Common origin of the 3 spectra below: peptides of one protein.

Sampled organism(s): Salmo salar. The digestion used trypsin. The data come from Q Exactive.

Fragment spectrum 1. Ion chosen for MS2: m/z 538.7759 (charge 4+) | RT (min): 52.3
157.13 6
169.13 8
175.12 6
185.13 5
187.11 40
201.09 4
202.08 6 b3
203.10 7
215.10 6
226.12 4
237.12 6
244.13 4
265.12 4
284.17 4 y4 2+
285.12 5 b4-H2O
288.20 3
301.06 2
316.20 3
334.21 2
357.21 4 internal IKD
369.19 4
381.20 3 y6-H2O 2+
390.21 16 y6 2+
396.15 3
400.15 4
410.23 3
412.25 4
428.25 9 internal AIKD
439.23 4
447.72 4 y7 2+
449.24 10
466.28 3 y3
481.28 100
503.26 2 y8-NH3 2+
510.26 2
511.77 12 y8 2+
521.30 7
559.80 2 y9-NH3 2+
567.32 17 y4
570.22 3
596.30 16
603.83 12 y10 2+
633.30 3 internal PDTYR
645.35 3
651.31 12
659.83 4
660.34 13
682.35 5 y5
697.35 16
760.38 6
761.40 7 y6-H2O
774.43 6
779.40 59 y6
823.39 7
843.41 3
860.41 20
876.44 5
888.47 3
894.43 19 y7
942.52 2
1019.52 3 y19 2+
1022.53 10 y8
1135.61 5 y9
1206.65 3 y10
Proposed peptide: GGSTESSGGLLAIKDPDTYRK
Estimated probability: 99%

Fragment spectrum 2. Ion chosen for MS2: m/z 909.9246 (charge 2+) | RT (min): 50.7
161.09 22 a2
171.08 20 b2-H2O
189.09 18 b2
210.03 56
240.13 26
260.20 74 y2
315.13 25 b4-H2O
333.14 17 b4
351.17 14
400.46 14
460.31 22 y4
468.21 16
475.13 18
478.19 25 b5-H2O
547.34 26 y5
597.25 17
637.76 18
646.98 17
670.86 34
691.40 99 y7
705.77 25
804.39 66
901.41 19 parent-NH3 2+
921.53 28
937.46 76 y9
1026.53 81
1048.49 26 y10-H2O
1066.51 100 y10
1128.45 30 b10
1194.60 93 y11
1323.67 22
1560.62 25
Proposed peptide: STGSYEKEMDGSSSLIK
Estimated probability: 99%

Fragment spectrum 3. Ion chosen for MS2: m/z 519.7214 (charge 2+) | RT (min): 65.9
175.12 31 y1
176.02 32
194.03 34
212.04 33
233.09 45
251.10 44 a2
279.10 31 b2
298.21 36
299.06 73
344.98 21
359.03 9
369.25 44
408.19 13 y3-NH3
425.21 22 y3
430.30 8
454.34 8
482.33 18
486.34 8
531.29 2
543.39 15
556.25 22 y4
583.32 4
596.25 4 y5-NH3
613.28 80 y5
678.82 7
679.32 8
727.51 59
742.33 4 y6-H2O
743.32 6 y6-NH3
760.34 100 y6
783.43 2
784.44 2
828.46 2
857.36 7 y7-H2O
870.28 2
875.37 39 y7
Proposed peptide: YDFGMYSR
Estimated probability: 99%

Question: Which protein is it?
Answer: Complement component C8 alpha chain (c8a, A0A1S3LZ65).

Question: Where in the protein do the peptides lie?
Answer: YDFGMYSR (352-359), STGSYEKEMDGSSSLIK (432-448), GGSTESSGGLLAIKDPDTYRK (456-476).

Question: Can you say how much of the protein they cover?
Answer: Residues covered: 46; residues in the protein: 615; coverage: 7%.